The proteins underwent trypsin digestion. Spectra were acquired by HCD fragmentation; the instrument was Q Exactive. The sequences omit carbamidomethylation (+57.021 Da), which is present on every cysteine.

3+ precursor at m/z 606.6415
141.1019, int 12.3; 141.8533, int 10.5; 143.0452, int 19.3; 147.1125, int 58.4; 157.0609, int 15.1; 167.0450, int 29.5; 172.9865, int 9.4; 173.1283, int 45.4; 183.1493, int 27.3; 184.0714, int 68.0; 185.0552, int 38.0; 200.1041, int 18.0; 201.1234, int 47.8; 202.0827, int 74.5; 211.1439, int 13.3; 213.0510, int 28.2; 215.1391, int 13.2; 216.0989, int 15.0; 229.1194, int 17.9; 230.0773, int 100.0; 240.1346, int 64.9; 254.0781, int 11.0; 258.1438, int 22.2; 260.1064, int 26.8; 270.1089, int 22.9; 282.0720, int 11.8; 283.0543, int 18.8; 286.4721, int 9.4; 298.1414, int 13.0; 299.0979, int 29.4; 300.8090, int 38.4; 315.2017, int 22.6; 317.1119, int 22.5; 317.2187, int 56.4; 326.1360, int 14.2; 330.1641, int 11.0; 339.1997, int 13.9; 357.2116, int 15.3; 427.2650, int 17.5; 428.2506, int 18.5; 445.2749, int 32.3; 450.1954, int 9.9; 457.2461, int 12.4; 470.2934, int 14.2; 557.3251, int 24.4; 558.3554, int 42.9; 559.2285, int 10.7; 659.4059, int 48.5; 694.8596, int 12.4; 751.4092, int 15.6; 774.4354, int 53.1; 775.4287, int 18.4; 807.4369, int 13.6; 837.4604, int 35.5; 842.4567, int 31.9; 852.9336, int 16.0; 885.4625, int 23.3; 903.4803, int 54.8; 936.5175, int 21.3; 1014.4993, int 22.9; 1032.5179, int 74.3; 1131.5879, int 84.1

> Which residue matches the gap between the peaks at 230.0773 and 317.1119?
The spacing comes out at 87.0346. That corresponds to serine (S), residue mass 87.0320.

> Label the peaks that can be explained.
{"y1 +K": 147.11, "y3 +GL": 317.22, "y4 +Q": 445.27, "y5 +L": 558.36, "y6 +T": 659.41, "y7 +D": 774.44, "y8 +E": 903.48, "y9 +E": 1032.52, "y10 +V": 1131.59, "y12++ +EK": 694.86, "y13++ +L": 751.41, "b2 +ND": 230.08, "b3 +S": 317.11, "b5 +LE": 559.23, "y4-H2O": 427.27, "y4-NH3": 428.25, "y8-H2O": 885.46, "y9-H2O": 1014.50, "b2-NH3": 213.05, "b3-H2O": 299.10, "a2": 202.08, "SL-CO internal": 173.13, "SL internal": 201.12, "TL internal": 215.14, "VE internal": 229.12, "EK-H2O internal": 240.13, "EK internal": 258.14, "SLE internal": 330.16, "EKV-H2O internal": 339.20, "EKV internal": 357.21, "LEKV internal": 470.29}

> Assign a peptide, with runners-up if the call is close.
* NDSLEKVEEDTLQGLK, confident